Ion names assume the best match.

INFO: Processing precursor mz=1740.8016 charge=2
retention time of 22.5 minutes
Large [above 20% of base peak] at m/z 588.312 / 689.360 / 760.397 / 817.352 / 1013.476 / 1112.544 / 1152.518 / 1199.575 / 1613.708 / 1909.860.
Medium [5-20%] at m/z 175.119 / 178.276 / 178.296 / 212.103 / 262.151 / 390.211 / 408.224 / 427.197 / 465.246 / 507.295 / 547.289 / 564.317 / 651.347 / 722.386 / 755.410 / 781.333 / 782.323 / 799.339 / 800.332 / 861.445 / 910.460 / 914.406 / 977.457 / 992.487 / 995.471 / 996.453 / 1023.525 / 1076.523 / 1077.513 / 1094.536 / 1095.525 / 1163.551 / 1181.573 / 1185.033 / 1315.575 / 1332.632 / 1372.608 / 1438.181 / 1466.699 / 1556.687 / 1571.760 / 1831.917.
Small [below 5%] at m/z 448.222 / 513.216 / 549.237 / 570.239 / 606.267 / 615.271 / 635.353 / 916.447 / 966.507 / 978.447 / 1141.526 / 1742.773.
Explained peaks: y1 +R = 175.119; y2 +S = 262.151; y3 +Q = 390.211; y5 +PT = 588.312; y6 +T = 689.360; y7 +A = 760.397; y8 +T = 861.445; y9 +M = 992.487; y10 +C(cam) = 1152.518; y11 +Y = 1315.575; y12 +G = 1372.608; y14 +PS = 1556.687; y15 +G = 1613.708; y18 +PAQ = 1909.860; y21(2+) +PFQ = 1141.526; y22(2+) +S = 1185.033; y25(2+) +PVV = 1332.632; y27(2+) +PN = 1438.181; y28(2+) +G = 1466.699; b6 = 549.237; b9 +GPN = 817.352; b10 +P = 914.406; b11 +V = 1013.476; b12 +V = 1112.544; b13 +S = 1199.575; b16 +PFQ = 1571.760; b9-H2O = 799.339; b9-NH3 = 800.332; b11-H2O = 995.471; b11-NH3 = 996.453; b12-H2O = 1094.536; b12-NH3 = 1095.525; b13-H2O = 1181.573; int(PN) = 212.103; int(PNPV) = 408.224; int(PNPVV) = 507.295
Matches:
  MASTSAGPNPVVSPFQPAQGPSGYC(cam)MTATPTQSR (99%)
Modified residues: carbamidomethylation on C25
Mass error: -0.6 ppm
Explained intensity: 77%
Bonds covered: 21 of 33
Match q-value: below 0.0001
Protein match: Polyadenylate-binding protein (Pabpc6, Q9D4E6)
Precursor neutral mass: 3479.589 Da

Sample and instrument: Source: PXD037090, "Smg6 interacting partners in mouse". The sample was obtained from Mus musculus. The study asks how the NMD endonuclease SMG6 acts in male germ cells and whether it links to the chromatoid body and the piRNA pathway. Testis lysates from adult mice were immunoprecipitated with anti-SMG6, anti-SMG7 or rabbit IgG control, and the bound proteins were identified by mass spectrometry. Experimental condition: material: chromatoid body from testis; genotype: Smg6 germ-cell conditional knockout (Ngn3-Cre); extract: DDX4 immunoprecipitation (chromatoid body isolation). The sample was digested using trypsin. Measured on LTQ Orbitrap Elite (HCD).